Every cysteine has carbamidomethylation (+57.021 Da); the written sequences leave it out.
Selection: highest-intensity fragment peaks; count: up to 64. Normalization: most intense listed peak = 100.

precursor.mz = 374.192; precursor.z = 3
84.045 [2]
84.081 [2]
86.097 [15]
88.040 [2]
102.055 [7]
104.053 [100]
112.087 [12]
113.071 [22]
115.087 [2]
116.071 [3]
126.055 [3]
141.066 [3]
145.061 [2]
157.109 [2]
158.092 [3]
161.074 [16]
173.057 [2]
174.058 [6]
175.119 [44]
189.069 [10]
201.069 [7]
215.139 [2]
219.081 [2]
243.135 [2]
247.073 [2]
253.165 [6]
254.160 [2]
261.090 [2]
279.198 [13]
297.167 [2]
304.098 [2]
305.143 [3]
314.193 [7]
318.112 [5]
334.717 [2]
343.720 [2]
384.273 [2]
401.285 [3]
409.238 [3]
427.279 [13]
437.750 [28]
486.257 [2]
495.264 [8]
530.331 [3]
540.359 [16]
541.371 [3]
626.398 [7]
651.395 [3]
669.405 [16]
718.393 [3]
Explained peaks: 84.045 immonium E-H2O; 86.097 immonium L/I; 88.040 immonium D; 102.055 immonium E; 104.053 immonium M; 112.087 immonium R-NH3; 145.061 internal-DG-CO; 157.109 y1-H2O; 158.092 y1-NH3; 161.074 internal-GM-CO; 173.057 internal-DG; 175.119 y1; 189.069 internal-GM; 215.139 internal-EL-CO; 219.081 a2; 243.135 internal-EL; 247.073 b2; 261.090 internal-ME; 279.198 y4^2; 304.098 b3; 314.193 y2-NH3; 318.112 internal-GME; 334.717 y5-H2O^2; 343.720 y5^2; 409.238 y6^2; 427.279 y3-NH3; 437.750 y7^2; 486.257 y8-H2O^2; 495.264 y8^2; 540.359 y4-NH3; 669.405 y5-NH3
Likeliest peptide: MDGMELLRR
Chance of being right: 0.99
Modifications: none
Monoisotopic mass: 1119.5529 Da
Cleavages seen: 6 of 8
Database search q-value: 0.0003
Neutral mass: 1119.554 Da

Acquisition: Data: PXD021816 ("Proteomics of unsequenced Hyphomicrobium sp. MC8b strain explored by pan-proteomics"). The sample analysed here came from Hyphomicrobium sp. MC8b. Sample conditions: strain: MC8b; material: cells; medium: mineral minimal medium; time: exponential phase; genome: PRJEB40967. Cleaved with trypsin. MS used: Q Exactive HF.